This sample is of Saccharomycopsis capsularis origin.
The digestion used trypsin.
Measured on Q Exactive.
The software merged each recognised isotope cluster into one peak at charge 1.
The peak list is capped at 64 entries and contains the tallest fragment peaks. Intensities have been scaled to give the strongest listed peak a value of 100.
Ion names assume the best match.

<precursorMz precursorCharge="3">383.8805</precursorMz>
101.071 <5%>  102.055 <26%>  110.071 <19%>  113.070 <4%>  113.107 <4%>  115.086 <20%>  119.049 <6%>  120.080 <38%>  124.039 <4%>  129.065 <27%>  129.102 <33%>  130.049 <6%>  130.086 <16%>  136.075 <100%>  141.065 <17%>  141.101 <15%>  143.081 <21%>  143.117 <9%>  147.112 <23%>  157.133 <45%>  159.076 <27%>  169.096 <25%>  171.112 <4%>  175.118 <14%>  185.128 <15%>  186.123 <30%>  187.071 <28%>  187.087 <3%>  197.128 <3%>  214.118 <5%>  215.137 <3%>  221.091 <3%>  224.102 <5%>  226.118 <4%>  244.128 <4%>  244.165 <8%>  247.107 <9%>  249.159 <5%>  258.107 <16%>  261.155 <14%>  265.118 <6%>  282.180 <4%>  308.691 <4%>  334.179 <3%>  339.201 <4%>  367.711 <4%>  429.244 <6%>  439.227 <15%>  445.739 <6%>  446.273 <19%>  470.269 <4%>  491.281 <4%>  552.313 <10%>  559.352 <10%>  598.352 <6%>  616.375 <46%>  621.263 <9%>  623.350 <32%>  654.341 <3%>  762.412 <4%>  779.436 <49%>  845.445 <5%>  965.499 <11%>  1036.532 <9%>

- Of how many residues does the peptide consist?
  Residue count: 10.

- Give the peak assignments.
  147.112 is y1, 261.155 is y2, 446.273 is y3, 559.352 is y4, 616.375 is y5, 308.691 is y5 2+, 779.436 is y6, 965.499 is y8, 1036.532 is y9, 185.128 is b2, 129.102 is y1-H2O, 130.086 is y1-NH3, 244.128 is y2-NH3, 429.244 is y3-NH3, 762.412 is y6-NH3, 445.739 is y7-H2O 2+, 157.133 is a2, 101.071 is internal-AG-CO, 129.065 is internal-AG, 143.117 is internal-GL-CO, 159.076 is internal-GE-CO, 171.112 is internal-GL, 187.071 is internal-GE, 221.091 is internal-YG, 258.107 is internal-AGE, 470.269 is internal-GLK(cam)N, 102.055 is imm. E, 136.075 is imm. Y

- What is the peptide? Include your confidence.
  LAGEYGLK(cam)NK
P(correct): 90%